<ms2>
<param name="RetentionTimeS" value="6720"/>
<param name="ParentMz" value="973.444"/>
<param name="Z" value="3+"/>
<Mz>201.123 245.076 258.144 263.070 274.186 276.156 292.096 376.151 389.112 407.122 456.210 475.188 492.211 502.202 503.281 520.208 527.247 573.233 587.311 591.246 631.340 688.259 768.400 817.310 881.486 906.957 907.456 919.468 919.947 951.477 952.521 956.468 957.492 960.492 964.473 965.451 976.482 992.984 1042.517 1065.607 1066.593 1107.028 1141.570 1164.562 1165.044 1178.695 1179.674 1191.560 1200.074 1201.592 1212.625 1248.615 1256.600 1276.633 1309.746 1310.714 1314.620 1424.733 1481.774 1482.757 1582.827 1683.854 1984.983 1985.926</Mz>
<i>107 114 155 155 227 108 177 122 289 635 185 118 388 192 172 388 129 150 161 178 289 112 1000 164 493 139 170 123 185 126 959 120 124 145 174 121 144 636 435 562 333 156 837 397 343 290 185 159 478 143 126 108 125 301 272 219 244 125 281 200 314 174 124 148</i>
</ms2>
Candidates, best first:
1) SGM[+15.9949]DLADEVGDETTGDMLLAIHQNIEK - fairly high
Mods: oxidation on M3
Chemical formula: C120H196N32O48S2
Calculated mass: 2917.3321 Da
Explained intensity: 70%
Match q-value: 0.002
Protein: DNA-protecting protein, ferritin (BATR1942_13110, A0ABN3ZCV6)
Order taken from the database: S1-M3, N24-I25, E26-K27
Fragment ions:
- int(DE), 245.076
- y2-18, 258.144
- int(M[+15.9949]D), 263.070
- y2, 276.156
- b3, 292.096
- int(M[+15.9949]DL), 376.151
- b4-18, 389.112
- b4, 407.122
- b5-64, 456.210
- a5, 492.211
- b5-18, 502.202
- y4, 503.281
- b5, 520.208
- b6-64, 527.247
- b6-18, 573.233
- b6, 591.246
- y5, 631.340
- b7-18, 688.259
- y6, 768.400
- b8-18, 817.310
- y7, 881.486
- y16^2, 906.957
- y16^2 13C, 907.456
- y8, 952.521
- y17^2, 964.473
- y18^2, 992.984
- y19^2, 1042.517
- y9, 1065.607
- y20^2, 1107.028
- y21^2, 1164.562
- y10, 1178.695
- y22-17^2, 1191.560
- y22^2, 1200.074
- y23^2, 1256.600
- y11, 1309.746
- y12, 1424.733
- y13, 1481.774
- y14, 1582.827
- y15, 1683.854
- y18, 1984.983

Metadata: Sample organism: Bacillus atrophaeus ATCC 9372. Experimental condition: strain: ATCC 9372; material: spores; extract: SDS-PAGE single band, trypsin digest. The proteins were cleaved with trypsin. Spectra from Q Exactive HF.